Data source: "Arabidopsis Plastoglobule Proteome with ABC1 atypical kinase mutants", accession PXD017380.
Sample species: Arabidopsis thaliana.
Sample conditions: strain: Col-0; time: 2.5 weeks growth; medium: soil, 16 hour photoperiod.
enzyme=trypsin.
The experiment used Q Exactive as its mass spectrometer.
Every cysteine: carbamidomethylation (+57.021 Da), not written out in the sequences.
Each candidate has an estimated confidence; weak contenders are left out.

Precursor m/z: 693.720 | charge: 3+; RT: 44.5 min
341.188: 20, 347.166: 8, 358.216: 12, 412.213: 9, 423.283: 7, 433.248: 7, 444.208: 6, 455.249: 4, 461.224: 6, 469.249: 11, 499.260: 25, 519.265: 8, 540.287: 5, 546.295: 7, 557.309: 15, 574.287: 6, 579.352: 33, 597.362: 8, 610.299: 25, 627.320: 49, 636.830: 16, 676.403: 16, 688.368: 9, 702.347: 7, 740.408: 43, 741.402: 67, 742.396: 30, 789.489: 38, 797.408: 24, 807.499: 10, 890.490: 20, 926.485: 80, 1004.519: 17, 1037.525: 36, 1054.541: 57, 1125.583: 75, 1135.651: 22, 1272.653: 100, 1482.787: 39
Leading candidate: QILIEPIFAQWIQSAHGK
Conf.: 99%
Modifications: none
Monoisotopic mass: 2078.1313 Da
Share of listed intensity explained: 74%
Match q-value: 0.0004
Observed mass: 2078.138 Da
Peak assignments:
m/z 1272.653: y11
m/z 926.485: y8
m/z 1125.583: y10
m/z 1054.541: y9
m/z 627.320: y6
m/z 740.408: y7
m/z 1482.787: y13
m/z 789.489: b7-H2O
m/z 1037.525: y9-NH3
m/z 579.352: b5-H2O
m/z 610.299: y6-NH3
m/z 499.260: y5
m/z 797.408: y14-H2O++
m/z 1135.651: b10-H2O
m/z 636.830: y11++
m/z 676.403: b6-H2O
m/z 557.309: int PIFAQ
m/z 807.499: b7
m/z 597.362: b5
m/z 519.265: y9-NH3++